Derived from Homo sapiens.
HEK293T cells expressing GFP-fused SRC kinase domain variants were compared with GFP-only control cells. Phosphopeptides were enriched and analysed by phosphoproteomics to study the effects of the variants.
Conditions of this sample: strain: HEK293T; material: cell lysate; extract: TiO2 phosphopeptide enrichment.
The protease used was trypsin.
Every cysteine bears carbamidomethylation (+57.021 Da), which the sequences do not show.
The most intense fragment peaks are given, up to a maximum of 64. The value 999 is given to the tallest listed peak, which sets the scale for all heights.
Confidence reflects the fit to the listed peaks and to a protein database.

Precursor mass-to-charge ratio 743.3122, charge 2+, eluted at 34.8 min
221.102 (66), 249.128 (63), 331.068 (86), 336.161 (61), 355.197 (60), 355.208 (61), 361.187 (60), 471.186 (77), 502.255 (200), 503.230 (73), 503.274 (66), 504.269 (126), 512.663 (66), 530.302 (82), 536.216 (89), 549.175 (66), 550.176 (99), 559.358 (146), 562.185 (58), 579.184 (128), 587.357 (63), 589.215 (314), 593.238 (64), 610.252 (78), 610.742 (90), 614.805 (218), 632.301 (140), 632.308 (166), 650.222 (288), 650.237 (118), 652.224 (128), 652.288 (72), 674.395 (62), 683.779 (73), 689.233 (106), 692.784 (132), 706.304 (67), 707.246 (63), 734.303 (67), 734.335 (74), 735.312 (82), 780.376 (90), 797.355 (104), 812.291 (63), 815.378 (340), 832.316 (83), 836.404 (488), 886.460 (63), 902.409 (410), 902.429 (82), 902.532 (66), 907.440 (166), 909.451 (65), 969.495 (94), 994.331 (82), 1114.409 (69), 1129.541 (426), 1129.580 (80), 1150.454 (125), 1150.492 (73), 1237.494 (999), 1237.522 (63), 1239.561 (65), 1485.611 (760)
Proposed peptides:
1) TFSY[+79.9663]AGFEMQPK | 99%
PTMs: phosphorylation on Y4 | Theoretical neutral mass: 1484.6047 Da | Cleavages seen: 9 of 11 | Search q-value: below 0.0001 | Species: Homo sapiens | Order taken from the database: Q10-K12
Fragment matches: b2 249.13, b3 336.16, y3-NH3 355.20, y4 503.27, int(FEMQ) 536.22, int(FSY[+79.9663]A) 549.18, b4 579.18, y10-H2O(2+) 610.25, y10-NH3(2+) 610.74, y5 632.31, b5 650.22, y11-H2O(2+) 683.78, b6-H2O 689.23, y11(2+) 692.78, b6 707.25, prec-H2O(2+) 734.30, y7 836.40, y8 907.44, b9 1114.41, y9 1150.45, y10 1237.49, prec 1485.61